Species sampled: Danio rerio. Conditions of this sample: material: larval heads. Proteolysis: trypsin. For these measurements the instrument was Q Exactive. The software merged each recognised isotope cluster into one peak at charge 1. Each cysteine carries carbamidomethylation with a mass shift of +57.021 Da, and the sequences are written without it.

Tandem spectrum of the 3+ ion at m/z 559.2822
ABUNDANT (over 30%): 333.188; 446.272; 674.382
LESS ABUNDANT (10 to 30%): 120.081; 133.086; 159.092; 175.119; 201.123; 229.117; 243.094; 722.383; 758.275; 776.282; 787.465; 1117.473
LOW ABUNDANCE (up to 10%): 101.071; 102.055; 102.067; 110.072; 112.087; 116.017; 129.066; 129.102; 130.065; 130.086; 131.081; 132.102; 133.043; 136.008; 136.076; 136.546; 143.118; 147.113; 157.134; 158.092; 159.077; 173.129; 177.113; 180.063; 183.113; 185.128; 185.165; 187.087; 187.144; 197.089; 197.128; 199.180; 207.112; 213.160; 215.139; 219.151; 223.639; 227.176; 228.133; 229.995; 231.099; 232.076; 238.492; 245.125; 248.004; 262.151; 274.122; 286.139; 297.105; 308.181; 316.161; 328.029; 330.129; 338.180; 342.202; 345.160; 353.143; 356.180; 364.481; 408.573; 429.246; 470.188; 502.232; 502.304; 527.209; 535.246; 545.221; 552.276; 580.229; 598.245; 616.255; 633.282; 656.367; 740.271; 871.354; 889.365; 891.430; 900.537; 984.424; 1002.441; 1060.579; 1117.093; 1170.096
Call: GAGTEEACLIDILASR
Chance of being right: 99%
Calculated mass: 1674.8247 Da
Bonds covered: 11 of 15
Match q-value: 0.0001
From protein: Annexin A4 isoform X1 (anxa4, A0AC58GJ28)
Precursor neutral mass: 1674.825 Da
Order taken from the database: G1-A2, G3-E6
Labelled peaks: 175.12 y1; 262.15 y2; 333.19 y3; 446.27 y4; 223.64 y4 2+; 674.38 y6; 787.47 y7; 900.54 y8; 1060.58 y9; 129.07 b2; 545.22 b6; 616.26 b7; 776.28 b8; 889.37 b9; 1002.44 b10; 1117.47 b11; 245.13 y2-NH3; 316.16 y3-NH3; 429.25 y4-NH3; 656.37 y6-H2O; 527.21 b6-H2O; 598.25 b7-H2O; 758.28 b8-H2O; 871.35 b9-H2O; 101.07 a2; 158.09 a3; 131.08 internal GT-CO; 157.13 internal LA-CO; 159.08 internal GT; 185.13 internal LA; 199.18 internal LI-CO; 201.12 internal ID-CO; 227.18 internal LI; 229.12 internal ID; 232.08 internal AC; 274.12 internal CL; 330.13 internal EEA; 342.20 internal LID; 345.16 internal ACL; 502.23 internal CLID; 102.06 imm. E; 112.09 imm. R-NH3; 133.04 imm. C(cam)